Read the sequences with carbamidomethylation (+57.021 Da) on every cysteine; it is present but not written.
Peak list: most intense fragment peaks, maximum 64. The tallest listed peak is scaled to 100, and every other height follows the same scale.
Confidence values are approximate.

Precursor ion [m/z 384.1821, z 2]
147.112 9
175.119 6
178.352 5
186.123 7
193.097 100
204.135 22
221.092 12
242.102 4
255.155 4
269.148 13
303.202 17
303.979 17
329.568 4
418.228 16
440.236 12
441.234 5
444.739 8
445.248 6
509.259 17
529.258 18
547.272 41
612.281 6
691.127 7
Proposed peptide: GYEDVGK 99%
Modified residues: none | Molecular formula: C33H50N8O13 | Theoretical neutral mass: 766.3497 Da | Mass error: -0.1 ppm | Share of listed intensity explained: 68% | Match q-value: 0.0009
Interpreted peaks:
147.112 9 y1
175.119 6 ?
178.352 5 ?
186.123 7 y2-H2O
193.097 100 a2
204.135 22 y2
221.092 12 b2
242.102 4 ?
255.155 4 ?
269.148 13 ?
303.202 17 y3
303.979 17 ?
329.568 4 ?
418.228 16 y4
440.236 12 ?
441.234 5 ?
444.739 8 ?
445.248 6 ?
509.259 17 ?
529.258 18 y5-H2O
547.272 41 y5
612.281 6 ?
691.127 7 ?

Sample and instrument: organism=Danio rerio. Sample conditions: material: photoreceptor outer segments (retina); genotype: bbs1 knockout; time: adult, 5 months; extract: sucrose gradient enriched outer segments. The proteins were cleaved with trypsin. Instrument = Q Exactive HF; fragmentation = HCD.